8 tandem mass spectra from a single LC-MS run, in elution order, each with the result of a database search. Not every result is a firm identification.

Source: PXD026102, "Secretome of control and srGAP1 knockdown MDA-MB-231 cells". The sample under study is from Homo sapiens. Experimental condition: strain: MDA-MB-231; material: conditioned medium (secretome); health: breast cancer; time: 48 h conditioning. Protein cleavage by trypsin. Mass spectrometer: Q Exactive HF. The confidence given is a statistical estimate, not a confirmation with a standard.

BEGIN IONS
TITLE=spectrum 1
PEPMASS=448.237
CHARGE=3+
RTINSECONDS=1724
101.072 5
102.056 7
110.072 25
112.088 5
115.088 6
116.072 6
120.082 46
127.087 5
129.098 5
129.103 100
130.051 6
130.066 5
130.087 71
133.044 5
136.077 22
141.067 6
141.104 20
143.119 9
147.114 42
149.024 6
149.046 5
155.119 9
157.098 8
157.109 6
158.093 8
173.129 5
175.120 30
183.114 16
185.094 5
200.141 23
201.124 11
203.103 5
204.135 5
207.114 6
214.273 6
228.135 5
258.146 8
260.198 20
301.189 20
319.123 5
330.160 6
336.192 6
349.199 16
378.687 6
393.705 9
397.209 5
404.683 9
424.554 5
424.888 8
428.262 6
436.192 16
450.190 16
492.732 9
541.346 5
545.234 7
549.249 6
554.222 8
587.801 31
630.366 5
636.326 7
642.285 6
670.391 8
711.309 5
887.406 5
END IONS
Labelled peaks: 147.11 y1; 260.20 y2; 630.37 y5; 587.80 y10++; 636.33 y11++; 424.55 y11+++; 129.10 y1-H2O; 130.09 y1-NH3; 141.10 a2; 228.14 a3; 642.29 internal PSGRDE; 102.06 immonium E; 112.09 immonium R-NH3; 133.04 immonium C(cam); 424.89 y11+++ M+1
Candidates, best first: {"APSGRDEPC[+57.0215]LLK": "high"}
Modifications: carbamidomethylation on C9 | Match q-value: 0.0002 | Organism: Homo sapiens | Neutral mass: 1341.689 Da

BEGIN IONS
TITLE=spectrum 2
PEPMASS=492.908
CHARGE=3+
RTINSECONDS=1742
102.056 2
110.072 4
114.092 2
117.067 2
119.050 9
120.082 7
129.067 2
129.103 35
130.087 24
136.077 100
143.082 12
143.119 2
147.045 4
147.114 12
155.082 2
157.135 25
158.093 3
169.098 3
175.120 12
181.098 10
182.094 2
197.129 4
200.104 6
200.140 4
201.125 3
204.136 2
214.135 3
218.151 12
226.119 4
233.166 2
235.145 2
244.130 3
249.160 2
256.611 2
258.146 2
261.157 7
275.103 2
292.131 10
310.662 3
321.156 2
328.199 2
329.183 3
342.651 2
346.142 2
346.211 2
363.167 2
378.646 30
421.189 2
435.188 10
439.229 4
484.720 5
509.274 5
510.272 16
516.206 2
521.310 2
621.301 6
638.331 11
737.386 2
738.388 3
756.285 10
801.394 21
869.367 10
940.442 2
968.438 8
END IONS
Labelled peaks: 147.11 y1; 261.16 y2; 509.27 y4; 968.44 b8; 484.72 b8++; 129.10 y1-H2O; 130.09 y1-NH3; 244.13 y2-NH3; 940.44 a8; 102.06 immonium E; 110.07 immonium H; 120.08 immonium F
Candidates, best first: {"LHQEETETFTNK": "high"}
Modifications: none | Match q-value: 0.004 | Organism: Homo sapiens | Neutral mass: 1475.702 Da

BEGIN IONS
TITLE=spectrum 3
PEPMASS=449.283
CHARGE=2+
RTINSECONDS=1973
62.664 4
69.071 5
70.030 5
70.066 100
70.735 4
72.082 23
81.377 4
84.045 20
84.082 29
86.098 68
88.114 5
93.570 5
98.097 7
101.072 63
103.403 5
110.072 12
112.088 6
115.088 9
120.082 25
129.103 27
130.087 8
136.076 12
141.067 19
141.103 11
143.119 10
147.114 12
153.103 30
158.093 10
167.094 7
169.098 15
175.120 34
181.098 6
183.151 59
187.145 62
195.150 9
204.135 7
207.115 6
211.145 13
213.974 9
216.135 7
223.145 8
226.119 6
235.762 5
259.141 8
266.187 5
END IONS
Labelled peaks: none made
Candidates, best first: not identified
Neutral mass: 896.551 Da

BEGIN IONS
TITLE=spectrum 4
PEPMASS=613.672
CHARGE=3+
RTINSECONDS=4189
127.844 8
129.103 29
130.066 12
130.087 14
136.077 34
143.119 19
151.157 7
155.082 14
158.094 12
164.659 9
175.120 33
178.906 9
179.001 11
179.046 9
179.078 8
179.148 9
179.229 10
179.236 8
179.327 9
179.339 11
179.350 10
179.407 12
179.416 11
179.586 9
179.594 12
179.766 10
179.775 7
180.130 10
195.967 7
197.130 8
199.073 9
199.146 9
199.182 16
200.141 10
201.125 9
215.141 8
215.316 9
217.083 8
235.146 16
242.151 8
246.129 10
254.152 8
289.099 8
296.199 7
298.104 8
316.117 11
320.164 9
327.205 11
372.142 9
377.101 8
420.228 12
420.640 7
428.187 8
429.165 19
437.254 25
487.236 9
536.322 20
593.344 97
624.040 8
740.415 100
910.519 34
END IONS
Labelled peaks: 175.12 y1; 437.25 y3; 536.32 y4; 593.34 y5; 740.42 y6; 910.52 y8; 199.15 b2; 327.21 b3; 487.24 b4; 158.09 y1-NH3; 420.23 y3-NH3; 199.07 internal SE-H2O; 201.13 internal IS; 217.08 internal SE; 289.10 internal QC[+57.0215]; 320.16 internal GVY; 136.08 immonium Y
Candidates, best first: {"VVQC[+57.0215]ISELGIFGVYVR": "very high"}
Modifications: carbamidomethylation on C4 | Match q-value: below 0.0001 | Organism: Homo sapiens | Neutral mass: 1837.994 Da

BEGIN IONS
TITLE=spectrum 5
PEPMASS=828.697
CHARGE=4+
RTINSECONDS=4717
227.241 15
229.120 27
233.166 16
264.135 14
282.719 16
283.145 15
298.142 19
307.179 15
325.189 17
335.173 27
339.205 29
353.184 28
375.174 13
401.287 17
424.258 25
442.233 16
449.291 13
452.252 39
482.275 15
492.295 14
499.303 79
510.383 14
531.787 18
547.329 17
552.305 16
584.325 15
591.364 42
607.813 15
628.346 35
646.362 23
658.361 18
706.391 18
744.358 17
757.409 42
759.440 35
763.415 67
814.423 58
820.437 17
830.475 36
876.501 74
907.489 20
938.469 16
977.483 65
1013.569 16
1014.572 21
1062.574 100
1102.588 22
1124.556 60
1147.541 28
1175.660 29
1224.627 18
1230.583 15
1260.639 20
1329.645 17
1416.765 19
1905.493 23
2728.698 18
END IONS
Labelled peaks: 547.33 y4; 1062.57 y9; 531.79 y9++; 1416.77 y13; 757.41 y14++; 375.17 b3; 1147.54 b10; 1260.64 b11; 1329.65 b12-H2O
Candidates, best first: {"WSTDPDKGLFISLPQLPPSAVPAEFAWTIK": "low"}
Neutral mass: 3310.759 Da

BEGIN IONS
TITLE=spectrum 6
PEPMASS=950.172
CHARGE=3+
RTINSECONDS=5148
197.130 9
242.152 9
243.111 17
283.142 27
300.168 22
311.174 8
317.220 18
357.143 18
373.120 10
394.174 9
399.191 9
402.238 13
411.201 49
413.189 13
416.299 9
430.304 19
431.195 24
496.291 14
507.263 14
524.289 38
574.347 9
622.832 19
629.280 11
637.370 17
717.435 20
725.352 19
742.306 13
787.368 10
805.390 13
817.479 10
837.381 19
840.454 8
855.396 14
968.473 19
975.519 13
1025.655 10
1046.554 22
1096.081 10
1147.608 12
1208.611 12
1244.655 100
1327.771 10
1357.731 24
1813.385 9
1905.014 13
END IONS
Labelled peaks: 317.22 y3; 430.30 y4; 717.44 y6; 975.52 y8; 1046.55 y9; 1147.61 y10; 1244.66 y11; 622.83 y11++; 1357.73 y12; 742.31 b7; 855.40 b8; 968.47 b9; 357.14 b4-H2O; 837.38 b8-H2O; 242.15 internal QI; 243.11 internal NQ; 283.14 internal PAN; 399.19 internal PTAE; 411.20 internal PANQ; 524.29 internal PANQI; 629.28 internal PTAEET; 637.37 internal PANQII
Candidates, best first: {"DTGTYGFLLPANQIIPTAEETWLGLK": "high"}
Modifications: none | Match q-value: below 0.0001 | Organism: Homo sapiens | Neutral mass: 2847.494 Da

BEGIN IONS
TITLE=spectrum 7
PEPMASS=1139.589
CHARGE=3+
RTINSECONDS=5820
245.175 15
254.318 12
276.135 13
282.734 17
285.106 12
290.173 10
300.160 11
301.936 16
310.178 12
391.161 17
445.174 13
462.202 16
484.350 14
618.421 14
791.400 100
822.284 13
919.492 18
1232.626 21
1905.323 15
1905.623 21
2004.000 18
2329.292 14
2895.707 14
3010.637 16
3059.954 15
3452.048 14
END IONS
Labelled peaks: 310.18 y2; 791.40 y7; 919.49 y8; 1232.63 y11; 2004.00 y18; 276.14 b2; 391.16 b3; 462.20 b4; 445.17 b4-NH3
Candidates, best first: {"FQDALEPLLSWLADTEELIANQKPPSAEYK": "high"}
Modifications: none | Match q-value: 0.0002 | Organism: Homo sapiens | Neutral mass: 3415.745 Da

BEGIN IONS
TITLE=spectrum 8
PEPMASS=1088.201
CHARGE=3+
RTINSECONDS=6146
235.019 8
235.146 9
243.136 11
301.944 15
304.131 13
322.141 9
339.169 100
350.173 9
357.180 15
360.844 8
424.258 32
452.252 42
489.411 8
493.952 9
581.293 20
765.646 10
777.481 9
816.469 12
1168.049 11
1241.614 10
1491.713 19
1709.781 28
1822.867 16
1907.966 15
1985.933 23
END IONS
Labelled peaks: 1241.61 y10; 1491.71 y12; 1709.78 y14; 1822.87 y15; 1985.93 y16; 1168.05 y19++; 339.17 b3; 452.25 b4; 581.29 b5; 322.14 b3-NH3; 424.26 a4; 243.14 internal LE; 350.17 internal SYV; 357.18 internal NLE
Candidates, best first: {"[-17.0265]-QINLELYASYVYLSMSYYFDRDDVALK": "high"}
Modifications: cyclisation to pyroglutamate on the N-terminus | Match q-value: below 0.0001 | Organism: Homo sapiens | Neutral mass: 3261.581 Da